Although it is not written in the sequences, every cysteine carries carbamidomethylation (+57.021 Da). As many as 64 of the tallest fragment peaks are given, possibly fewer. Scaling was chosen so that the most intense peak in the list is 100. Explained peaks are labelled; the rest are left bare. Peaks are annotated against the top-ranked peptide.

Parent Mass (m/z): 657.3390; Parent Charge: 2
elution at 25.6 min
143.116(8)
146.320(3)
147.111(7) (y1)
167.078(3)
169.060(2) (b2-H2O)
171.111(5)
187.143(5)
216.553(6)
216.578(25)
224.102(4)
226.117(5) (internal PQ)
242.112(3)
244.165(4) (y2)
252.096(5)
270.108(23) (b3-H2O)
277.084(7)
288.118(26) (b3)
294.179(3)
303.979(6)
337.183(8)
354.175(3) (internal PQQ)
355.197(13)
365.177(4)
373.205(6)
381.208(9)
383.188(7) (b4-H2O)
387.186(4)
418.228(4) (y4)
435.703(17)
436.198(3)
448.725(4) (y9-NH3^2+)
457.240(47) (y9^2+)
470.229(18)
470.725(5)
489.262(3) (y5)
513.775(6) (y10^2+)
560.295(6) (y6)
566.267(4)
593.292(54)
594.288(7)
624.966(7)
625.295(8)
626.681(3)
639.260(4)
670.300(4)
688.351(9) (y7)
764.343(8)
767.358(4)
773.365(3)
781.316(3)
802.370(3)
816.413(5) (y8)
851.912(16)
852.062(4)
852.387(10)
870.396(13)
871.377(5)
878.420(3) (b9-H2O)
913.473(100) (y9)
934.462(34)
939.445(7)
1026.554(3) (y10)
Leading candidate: EGTLPQQAASSPK
Estimated probability: 99%
Modified residues: none | Molecular formula: C55H92N16O21 | Monoisotopic mass: 1312.6623 Da | Intensity explained: 42% | Bond coverage: 9 of 12

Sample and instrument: The material is from Bos taurus. The sample: material: hypothalamic arcuate nucleus. Proteolytic enzyme: trypsin. Fragmentation by HCD; spectra measured on Q Exactive HF.